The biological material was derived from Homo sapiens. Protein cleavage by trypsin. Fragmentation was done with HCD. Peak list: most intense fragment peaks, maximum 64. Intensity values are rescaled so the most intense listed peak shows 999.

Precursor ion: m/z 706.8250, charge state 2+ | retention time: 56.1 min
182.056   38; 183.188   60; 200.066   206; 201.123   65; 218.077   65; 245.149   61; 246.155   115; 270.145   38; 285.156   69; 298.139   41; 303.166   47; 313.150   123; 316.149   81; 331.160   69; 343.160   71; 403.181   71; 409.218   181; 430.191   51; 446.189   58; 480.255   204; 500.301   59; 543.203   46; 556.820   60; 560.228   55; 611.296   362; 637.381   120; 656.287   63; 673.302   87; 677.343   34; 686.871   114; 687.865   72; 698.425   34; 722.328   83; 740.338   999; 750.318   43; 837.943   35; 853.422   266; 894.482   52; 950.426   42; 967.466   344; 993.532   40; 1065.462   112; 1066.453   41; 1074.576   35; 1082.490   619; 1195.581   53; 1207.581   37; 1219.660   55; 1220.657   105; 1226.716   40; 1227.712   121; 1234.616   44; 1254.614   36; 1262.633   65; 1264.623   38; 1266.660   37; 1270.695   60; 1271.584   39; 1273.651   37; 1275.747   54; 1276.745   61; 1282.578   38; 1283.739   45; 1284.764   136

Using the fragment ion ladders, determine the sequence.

For the precursor at m/z 706.8250 in charge state 2+, the neutral mass is 1411.635 Da.

With water plus a proton (19.018) as the starting point, the y ladder from the C-terminus reads:
y2 246.155: +227.137 = maybe A + R, or L/I + N, or Q + V; order not shown
y3 409.218: +163.063 = Y
y4 480.255: +71.037 = A
y5 611.296: +131.041 = M
y6 740.338: +129.042 = E
y7 853.422: +113.084 = L/I
y8 967.466: +114.044 = N
y9 1082.490: +115.024 = D
y10 1195.581: +113.091 = L/I
Last y -> MH+ (whole peptide): 217.06 = maybe C(+57.02) + G; order not shown

b ladder as read from the N-terminus, with a proton (1.007) as the base:
b2 218.077: +217.070 = maybe C(+57.02) + G; order not shown
b3 331.160: +113.083 = L/I
b4 446.189: +115.029 = D
b5 560.228: +114.039 = N

These singly charged ions give only part of the sequence: [217.070 Da]LDNLEMAY[227.137 Da]. Each L may be isoleucine.

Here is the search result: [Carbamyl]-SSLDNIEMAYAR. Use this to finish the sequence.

The gap of 217.070 is [Carbamyl]-SS, calculated 217.070.
The gap of 227.137 is AR, calculated 227.138.
Its calculated mass is 1411.640 Da, and the precursor gives 1411.635.

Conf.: confident, 99%
Peak assignments: y2 = 246.155, y3 = 409.218, y4 = 480.255, y5 = 611.296, y6 = 740.338, y7 = 853.422, y8 = 967.466, y9 = 1082.490, y10 = 1195.581, b2 = 218.077, b3 = 331.160, b4 = 446.189, b5 = 560.228, y6-H2O = 722.328, y9-NH3 = 1065.462, b2-H2O = 200.066, b3-H2O = 313.150, b5-NH3 = 543.203, b6-NH3 = 656.287, a3 = 303.166, int. SL = 201.123, int. SLD-H2O = 298.139, int. SLD = 316.149, int. LDN = 343.160, int. SLDN = 430.191